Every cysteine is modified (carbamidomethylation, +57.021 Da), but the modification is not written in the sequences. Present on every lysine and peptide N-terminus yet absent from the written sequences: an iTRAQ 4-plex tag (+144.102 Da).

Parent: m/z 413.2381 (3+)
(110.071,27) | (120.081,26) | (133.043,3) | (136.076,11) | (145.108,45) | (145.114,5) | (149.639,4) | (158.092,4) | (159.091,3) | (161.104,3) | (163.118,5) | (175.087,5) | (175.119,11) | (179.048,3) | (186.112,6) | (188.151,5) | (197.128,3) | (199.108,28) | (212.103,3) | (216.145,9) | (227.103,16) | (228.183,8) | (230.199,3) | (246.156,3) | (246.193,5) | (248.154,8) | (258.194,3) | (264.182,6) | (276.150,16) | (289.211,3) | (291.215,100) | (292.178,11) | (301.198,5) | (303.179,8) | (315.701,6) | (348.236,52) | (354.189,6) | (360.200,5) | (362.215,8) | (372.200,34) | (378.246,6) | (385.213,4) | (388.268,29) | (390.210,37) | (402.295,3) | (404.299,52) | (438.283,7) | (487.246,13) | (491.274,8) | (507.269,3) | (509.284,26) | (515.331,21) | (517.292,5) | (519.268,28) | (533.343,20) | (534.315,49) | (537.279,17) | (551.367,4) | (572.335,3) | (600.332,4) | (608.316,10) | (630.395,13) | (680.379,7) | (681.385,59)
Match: ASSFAPEIK
Estimated probability: 0.99
Mods: only the fixed ones
Chemical formula: C51[13C]6H92N12[15N]2O16
Monoisotopic mass: 1236.6958 Da
Bonds covered: 8 of 8
Protein: A kinase (PRKA) anchor protein 14 (Akap14, Q3V0I7)
Assignments:
| m/z | ion |
|---|---|
| 291.215 | y1 |
| 404.299 | y2 |
| 533.343 | y3 |
| 630.395 | y4 |
| 315.701 | y4^2+ |
| 216.145 | b1 |
| 303.179 | b2 |
| 390.210 | b3 |
| 537.279 | b4 |
| 608.316 | b5 |
| 515.331 | y3-18 |
| 372.200 | b3-18 |
| 519.268 | b4-18 |
| 188.151 | a1 |
| 362.215 | a3 |
| 509.284 | a4 |
| 199.108 | int PE-28 |
| 227.103 | int PE |
| 120.081 | immonium F |
| 145.108 | cleaved tag |

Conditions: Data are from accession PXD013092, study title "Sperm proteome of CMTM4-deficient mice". Sampled organism(s): Mus musculus. Experimental condition: material: sperm; itraq mix: Cmtm4 knockout and wild type. Proteins were cut into peptides with trypsin. Instrument for these spectra: Q Exactive.